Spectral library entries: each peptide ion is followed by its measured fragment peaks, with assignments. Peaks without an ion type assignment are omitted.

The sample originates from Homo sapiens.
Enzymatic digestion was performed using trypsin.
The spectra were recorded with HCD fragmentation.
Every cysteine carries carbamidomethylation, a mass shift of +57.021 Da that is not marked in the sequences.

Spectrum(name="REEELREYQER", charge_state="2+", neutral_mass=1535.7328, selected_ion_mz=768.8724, ions=[(112.088,41,"imm R-NH3"),(136.077,40,"imm Y"),(157.109,53,"y1-H2O"),(158.093,34,"y1-NH3"),(175.120,310,"y1"),(286.152,60,"b2"),(387.202,34,"a3"),(415.196,88,"b3"),(497.261,37,"y7++"),(544.236,65,"b4"),(595.285,88,"y4"),(617.298,48,"b9++"),(626.307,67,"y9++"),(681.821,177,"b10++"),(682.311,93,"y10-NH3++"),(690.826,604,"y10++"),(724.330,60,"y5"),(759.872,238,"p-H2O++"),(760.363,999,"p-NH3++"),(925.439,52,"b7-NH3"),(1216.562,41,"b9-NH3"),(1233.585,35,"b9"),(1234.566,36,"y9-NH3"),(1345.600,68,"b10-NH3"),(1362.635,83,"b10"),(1380.640,35,"y10")])
Estimated confidence: 99%

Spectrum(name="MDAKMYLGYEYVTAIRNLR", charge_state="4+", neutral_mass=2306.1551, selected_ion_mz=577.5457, ions=[(175.119,197,"y1"),(193.097,243,"int. GY-CO"),(200.139,87,"int. AK"),(219.080,56,"a2"),(221.092,108,"int. GY"),(247.075,126,"b2"),(265.119,155,"int. YE-CO"),(267.116,67,"int. MY-CO"),(293.113,138,"int. YE"),(295.112,71,"int. MY"),(350.135,69,"int. GYE"),(371.737,57,"y6++"),(402.246,46,"y3"),(422.262,256,"y7++"),(446.207,101,"b4"),(471.796,300,"y8++"),(541.324,56,"y4-NH3"),(553.328,908,"y9++"),(559.231,62,"b5-H2O"),(608.843,167,"y10-H2O++"),(617.849,857,"y10++"),(654.407,70,"y5-NH3"),(699.380,298,"y11++"),(718.885,65,"y12-H2O++"),(725.446,113,"y6-NH3"),(727.891,999,"y12++"),(740.310,127,"b6"),(784.433,259,"y13++"),(826.490,266,"y7-NH3"),(865.964,325,"y14++"),(910.416,105,"b8"),(925.557,99,"y8-NH3"),(931.485,283,"y15++"),(1088.622,53,"y9-NH3")])
Estimated confidence: 99%